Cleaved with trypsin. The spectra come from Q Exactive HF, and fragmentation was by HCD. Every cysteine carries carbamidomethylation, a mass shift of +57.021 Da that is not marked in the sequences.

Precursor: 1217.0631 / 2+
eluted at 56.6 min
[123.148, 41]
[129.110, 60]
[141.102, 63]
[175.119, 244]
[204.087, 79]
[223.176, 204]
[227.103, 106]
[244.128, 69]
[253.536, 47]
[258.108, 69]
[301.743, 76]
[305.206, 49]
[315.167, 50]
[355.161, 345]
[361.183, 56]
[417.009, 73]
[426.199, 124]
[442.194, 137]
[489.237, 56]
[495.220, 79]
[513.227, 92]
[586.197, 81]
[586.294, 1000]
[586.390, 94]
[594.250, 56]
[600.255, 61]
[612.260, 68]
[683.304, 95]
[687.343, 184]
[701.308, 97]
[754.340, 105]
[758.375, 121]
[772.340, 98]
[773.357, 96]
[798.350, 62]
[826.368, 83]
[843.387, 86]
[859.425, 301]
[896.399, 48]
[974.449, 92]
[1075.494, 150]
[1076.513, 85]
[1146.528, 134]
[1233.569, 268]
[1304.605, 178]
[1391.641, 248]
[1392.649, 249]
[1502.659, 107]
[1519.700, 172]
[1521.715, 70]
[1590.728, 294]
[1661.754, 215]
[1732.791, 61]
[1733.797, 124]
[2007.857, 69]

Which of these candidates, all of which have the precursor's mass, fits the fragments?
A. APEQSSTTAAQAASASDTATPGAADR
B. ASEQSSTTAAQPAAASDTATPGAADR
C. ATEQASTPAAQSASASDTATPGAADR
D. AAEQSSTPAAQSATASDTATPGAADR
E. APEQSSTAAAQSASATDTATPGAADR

Option E: APEQSSTAAAQSASATDTATPGAADR. b and y ions matched to peaks: 13 for A, 8 for B, 8 for C, 16 for D and 23 for E.

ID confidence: 99%
Explained peaks:
y1: 175.12
y3: 361.18
y5: 489.24
y6: 586.29
y7: 687.34
y8: 758.38
y9: 859.43
y10: 974.45
y11: 1075.49
y12: 1146.53
y13: 1233.57
y14: 1304.61
y15: 1391.64
y16: 1519.70
y17: 1590.73
y18: 1661.75
y19: 1732.79
b4: 426.20
b5: 513.23
b6: 600.26
b7: 701.31
b8: 772.34
b9: 843.39
y16-NH3: 1502.66
b5-H2O: 495.22
b7-H2O: 683.30
b8-H2O: 754.34
b9-NH3: 826.37
b10-H2O: 896.40
a2: 141.10
internal-PE: 227.10
internal-TAA: 244.13
internal-EQ: 258.11
internal-TAAA: 315.17
internal-PEQ: 355.16
internal-PEQS: 442.19
y15 M+1: 1392.65
y19 M+1: 1733.80